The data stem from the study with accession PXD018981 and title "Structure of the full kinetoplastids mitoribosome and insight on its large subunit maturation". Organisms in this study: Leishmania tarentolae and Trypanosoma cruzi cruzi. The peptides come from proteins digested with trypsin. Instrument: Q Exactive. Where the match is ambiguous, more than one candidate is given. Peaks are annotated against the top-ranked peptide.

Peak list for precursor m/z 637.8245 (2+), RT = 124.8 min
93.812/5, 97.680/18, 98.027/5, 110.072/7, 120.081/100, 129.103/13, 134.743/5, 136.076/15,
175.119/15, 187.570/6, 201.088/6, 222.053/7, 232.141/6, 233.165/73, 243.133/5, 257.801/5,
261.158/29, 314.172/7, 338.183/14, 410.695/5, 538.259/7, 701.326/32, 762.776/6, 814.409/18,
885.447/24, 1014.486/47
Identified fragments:
175.119 y1 +R
338.183 y2 +Y
538.259 y4 +AE
701.326 y5 +Y
814.409 y6 +L
885.447 y7 +A
1014.486 y8 +E
261.158 b2 +FL
233.165 a2
201.088 internal EA
243.133 internal LE
314.172 internal LEA
120.081 imm(F)
136.076 imm(Y)
Putative peptide: FLEALYAEYR, confident
Mods: none
Molecular formula: C61H87N13O17
Backbone bonds with an ion: 7 of 9
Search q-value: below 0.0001
Order taken from the database: F1-L2, A7-E8